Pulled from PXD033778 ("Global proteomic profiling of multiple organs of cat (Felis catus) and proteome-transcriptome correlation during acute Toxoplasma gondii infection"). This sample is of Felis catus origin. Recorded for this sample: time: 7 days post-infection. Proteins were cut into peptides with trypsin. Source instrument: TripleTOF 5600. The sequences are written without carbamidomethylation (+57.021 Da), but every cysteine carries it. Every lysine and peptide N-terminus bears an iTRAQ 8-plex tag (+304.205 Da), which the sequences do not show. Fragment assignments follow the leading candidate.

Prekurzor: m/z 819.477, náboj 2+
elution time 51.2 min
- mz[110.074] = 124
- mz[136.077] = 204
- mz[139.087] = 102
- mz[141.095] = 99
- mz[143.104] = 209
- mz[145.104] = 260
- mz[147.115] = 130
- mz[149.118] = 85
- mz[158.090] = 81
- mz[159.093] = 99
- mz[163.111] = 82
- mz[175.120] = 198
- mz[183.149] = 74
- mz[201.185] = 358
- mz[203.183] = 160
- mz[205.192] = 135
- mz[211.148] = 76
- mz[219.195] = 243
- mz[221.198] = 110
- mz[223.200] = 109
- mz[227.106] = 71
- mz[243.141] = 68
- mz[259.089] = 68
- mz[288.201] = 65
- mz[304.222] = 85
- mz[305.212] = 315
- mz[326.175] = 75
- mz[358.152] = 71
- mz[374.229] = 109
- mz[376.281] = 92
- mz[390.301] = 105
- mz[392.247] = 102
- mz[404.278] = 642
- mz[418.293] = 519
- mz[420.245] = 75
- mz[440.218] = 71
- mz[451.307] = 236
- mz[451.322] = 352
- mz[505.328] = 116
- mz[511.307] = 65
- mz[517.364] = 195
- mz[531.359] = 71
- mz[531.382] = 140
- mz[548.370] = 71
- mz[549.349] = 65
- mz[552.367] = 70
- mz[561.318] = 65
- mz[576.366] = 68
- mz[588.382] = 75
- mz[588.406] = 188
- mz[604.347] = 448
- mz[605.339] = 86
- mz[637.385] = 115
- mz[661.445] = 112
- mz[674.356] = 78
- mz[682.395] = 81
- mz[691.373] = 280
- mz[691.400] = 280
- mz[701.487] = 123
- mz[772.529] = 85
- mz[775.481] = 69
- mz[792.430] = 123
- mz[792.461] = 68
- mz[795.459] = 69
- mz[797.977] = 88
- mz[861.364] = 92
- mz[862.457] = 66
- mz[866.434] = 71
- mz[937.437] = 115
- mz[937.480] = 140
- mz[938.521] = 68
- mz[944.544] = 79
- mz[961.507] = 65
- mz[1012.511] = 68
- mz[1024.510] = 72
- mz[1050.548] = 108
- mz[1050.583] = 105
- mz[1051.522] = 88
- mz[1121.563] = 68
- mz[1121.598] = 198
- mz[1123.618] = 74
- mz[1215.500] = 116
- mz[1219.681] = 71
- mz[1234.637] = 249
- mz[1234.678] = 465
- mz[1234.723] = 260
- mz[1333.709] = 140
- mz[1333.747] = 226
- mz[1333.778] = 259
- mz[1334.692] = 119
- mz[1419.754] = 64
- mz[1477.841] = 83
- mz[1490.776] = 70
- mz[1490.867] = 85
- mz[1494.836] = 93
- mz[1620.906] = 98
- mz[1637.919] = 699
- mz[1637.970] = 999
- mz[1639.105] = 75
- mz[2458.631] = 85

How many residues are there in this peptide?
Number of residues: 13.

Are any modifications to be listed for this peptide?
No reportable modification.

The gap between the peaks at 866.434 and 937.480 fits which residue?
Here the gap is 71.046, a match for alanine (A) with its residue mass of 71.037.

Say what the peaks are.
y1 +R (175.120) | y6 (604.347) | y8 +FD (866.434) | y9 +A (937.480) | y10 +I (1050.548) | y11 +A (1121.598) | y12 +L (1234.678) | b1 +V (404.278) | b2 +L (517.364) | b3 +A (588.406) | b4 +I (701.487) | b5 +A (772.529) | y1-NH3 (158.090) | a1 (376.281) | tag ion (305.212)

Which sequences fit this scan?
{"VLAIAFDTTLGGR": 0.99}

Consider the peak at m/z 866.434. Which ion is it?
The peak at m/z 866.434 comes from y8, that is, the last 8 residues (FDTTLGGR), charge 1+.